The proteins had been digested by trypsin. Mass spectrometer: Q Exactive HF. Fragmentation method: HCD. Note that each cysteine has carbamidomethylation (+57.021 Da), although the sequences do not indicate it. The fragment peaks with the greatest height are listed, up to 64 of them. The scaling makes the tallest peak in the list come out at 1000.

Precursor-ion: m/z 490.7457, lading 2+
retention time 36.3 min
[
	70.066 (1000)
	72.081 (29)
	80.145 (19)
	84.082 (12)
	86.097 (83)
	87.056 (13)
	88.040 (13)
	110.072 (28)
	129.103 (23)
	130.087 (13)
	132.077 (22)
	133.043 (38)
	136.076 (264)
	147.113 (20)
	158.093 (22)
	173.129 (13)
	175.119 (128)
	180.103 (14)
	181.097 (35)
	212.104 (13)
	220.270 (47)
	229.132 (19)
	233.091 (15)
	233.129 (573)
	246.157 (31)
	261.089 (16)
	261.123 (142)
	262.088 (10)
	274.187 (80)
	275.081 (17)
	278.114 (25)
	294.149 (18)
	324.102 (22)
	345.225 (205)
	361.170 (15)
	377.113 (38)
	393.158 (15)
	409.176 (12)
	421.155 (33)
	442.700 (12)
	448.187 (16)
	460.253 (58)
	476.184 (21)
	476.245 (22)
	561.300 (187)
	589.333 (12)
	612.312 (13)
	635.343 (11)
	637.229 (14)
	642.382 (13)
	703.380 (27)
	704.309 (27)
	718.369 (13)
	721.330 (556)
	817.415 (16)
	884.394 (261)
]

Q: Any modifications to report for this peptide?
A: No reportable modification.

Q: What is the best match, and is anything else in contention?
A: YNNLSDVR
ID confidence: very strong

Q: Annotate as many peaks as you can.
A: 136.08 immonium Y, 175.12 y1, 86.10 immonium L/I, 274.19 y2, 72.08 immonium V, 703.38 y6, 278.11 b2, 476.25 y4, 158.09 y1-NH3, 817.42 y7, 261.09 b2-NH3, 87.06 immonium N, 88.04 immonium D, 589.33 y5

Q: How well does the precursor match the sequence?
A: Error +4.6 ppm vs. calculated m/z 490.7434.

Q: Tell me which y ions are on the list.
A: y1, y2, y4, y5, y6 and y7.